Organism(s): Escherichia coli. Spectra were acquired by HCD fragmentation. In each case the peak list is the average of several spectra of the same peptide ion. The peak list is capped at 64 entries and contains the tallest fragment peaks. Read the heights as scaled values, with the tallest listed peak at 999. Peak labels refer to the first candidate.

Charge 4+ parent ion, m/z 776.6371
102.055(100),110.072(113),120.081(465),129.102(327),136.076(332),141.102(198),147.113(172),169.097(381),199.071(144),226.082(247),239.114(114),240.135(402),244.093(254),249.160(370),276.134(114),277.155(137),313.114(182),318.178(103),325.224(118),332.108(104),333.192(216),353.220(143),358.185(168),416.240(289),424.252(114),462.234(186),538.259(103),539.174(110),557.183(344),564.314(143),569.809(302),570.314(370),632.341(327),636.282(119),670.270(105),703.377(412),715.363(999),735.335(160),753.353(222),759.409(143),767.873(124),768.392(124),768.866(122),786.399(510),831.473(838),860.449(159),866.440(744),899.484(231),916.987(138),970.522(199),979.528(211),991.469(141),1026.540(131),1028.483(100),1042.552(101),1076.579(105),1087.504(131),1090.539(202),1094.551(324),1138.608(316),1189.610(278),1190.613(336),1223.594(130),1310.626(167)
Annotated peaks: 831.473 is y(8), 120.081 is imm F, 129.102 is y(1)-18, 416.240 is y(8)^2+, 753.353 is b(8), 147.113 is y(1), 860.449 is y(16)^2+, 564.314 is y(5), 916.987 is y(17)^2+, 1087.504 is b(20)^2+, 636.282 is b(12)^2+, 239.114 is b(2), 110.072 is imm H, 538.259 is b(5), 318.178 is y(3), 102.055 is imm E, 1028.483 is b(10)
Likeliest peptide: HTAIDGGTFQNEITDRNVM(ox)GVPAVFVNGK
Estimated probability: 90%
Chemical formula: C134H211N39O44S
From protein: Alkyl hydroperoxide reductase subunit F (ahpF, P35340)
Position in protein: 151-179
Protein's organism: Escherichia coli